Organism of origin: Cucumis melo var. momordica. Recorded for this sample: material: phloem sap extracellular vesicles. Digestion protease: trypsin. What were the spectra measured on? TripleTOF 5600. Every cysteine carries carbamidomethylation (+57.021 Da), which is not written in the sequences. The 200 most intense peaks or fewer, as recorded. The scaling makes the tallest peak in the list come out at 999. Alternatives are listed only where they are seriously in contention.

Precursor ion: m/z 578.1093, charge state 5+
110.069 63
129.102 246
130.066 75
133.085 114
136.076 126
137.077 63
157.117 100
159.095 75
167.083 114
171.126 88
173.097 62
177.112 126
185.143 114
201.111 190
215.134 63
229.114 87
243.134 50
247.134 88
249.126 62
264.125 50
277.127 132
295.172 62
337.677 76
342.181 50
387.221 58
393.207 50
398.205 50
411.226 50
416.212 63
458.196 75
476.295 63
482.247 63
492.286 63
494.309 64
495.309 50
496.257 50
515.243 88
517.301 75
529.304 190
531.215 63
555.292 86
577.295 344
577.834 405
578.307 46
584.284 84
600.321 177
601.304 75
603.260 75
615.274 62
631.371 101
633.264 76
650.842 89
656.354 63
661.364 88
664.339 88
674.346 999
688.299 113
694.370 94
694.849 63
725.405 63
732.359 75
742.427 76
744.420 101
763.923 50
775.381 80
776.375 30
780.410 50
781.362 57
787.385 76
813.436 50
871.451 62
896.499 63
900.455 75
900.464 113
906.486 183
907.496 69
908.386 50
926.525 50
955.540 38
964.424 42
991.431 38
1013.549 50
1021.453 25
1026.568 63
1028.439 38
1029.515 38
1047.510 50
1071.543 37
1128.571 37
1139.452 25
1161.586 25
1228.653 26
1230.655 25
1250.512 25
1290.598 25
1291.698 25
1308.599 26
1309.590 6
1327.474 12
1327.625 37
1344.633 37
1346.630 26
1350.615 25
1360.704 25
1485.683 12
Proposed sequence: ALNDHHVLLEGTLLKPNM(ox)VTPGSQSAK
Estimated probability: 90%
Alternative assignments: none close
Modified residues: oxidation on M18 | Matched intensity: 25% | Bond coverage: 9 of 26 | Protein match: Fructose-bisphosphate aldolase (E5676_scaffold202G001050, A0A5D3C653) | Taxon: Cucumis melo | Measured neutral mass: 2885.510 Da
Ion assignments:
mz,ion
674.35,y7
337.68,y7++
775.38,y8
1360.70,y13
787.39,b7
900.46,b8
1013.55,b9
600.32,b11++
650.84,b12++
763.92,b14++
1291.70,b24++
129.10,y1-H2O
416.21,y4-NH3
1071.54,y11-CH4SO
1228.65,y23-NH3++
110.07,imm H